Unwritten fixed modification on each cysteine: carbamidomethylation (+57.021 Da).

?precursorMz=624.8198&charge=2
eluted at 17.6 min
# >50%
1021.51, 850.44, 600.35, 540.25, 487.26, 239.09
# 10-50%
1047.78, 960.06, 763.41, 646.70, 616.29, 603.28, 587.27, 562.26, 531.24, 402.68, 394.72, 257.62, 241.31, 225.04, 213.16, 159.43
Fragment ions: y4 (487.26), y5 (600.35), y6 (763.41), y7 (850.44), y9 (1021.51)
Best candidate: LNGNSYITNPR
Conf.: 0.99
Could also be: none found
Modified residues: none
Molecular formula: C53H85N17O18
Mass error: -0.6 ppm
Bonds covered: 5 of 10
Precursor neutral mass: 1247.625 Da
Stretches of unproven order: L1-N2, G3-N4, T8-R11

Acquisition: The specimen is from Nicotiana benthamiana. Sample details: material: leaf; treatment: biotin labelling; extract: streptavidin enrichment of biotinylated proteins. Cleaved with trypsin. Acquisition details: instrument Q Exactive, fragmentation HCD.